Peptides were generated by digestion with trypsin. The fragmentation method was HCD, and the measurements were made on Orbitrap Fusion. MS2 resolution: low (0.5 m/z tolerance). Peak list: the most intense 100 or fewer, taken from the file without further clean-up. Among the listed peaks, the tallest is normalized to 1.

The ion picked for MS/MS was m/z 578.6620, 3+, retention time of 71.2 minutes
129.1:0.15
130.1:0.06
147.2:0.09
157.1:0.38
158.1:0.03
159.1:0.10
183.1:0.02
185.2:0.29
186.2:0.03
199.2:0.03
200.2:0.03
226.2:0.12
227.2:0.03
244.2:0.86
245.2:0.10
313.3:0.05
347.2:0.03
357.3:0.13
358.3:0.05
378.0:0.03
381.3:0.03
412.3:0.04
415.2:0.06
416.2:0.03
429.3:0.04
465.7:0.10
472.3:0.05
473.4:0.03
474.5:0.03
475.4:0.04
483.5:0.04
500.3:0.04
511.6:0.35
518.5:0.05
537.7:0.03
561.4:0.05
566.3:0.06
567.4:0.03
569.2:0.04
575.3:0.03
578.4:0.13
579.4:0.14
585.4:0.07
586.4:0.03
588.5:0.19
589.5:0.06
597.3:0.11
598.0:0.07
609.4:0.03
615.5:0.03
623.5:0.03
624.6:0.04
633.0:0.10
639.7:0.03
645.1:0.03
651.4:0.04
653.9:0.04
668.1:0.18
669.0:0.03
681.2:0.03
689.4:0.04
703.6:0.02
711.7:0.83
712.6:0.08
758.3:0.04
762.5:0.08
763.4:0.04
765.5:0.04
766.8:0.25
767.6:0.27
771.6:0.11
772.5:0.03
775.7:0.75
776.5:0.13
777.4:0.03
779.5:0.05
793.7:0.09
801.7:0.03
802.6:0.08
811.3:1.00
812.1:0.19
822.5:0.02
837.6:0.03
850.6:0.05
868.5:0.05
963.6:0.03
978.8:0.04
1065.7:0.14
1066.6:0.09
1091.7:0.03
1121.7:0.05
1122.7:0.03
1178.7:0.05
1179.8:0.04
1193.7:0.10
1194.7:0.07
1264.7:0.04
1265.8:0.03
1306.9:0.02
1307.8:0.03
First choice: IAQSGRPGPVWIDIPK
How sure: 0.60
Next best: LAQSGRPGPVWIDIPK 0.35
These differ only by I and L, which have the same mass.
Observed mass: 1732.964 Da
Labelled peaks, assuming the first: y1 +K (147.2) | y2 +P (244.2) | y3 +I (357.3) | y4 +D (472.3) | y5 +I (585.4) | y6 +W (771.6) | y10 (1121.7) | y10^2 (561.4) | y12^2 +GR (668.1) | y13^2 +S (711.7) | y14^2 +Q (775.7) | y15^2 +A (811.3) | b2 +IA (185.2) | b3 +Q (313.3) | b8 (767.6) | b10 +PV (963.6) | b13^2 +WID (689.4) | y1-H2O (129.1) | y2-H2O (226.2) | y14-H2O^3 (511.6) | a2 (157.1) | immonium W (159.1) | y3 13C (358.3) | y5 13C (586.4) | y6 13C (772.5) | y10 13C (1122.7)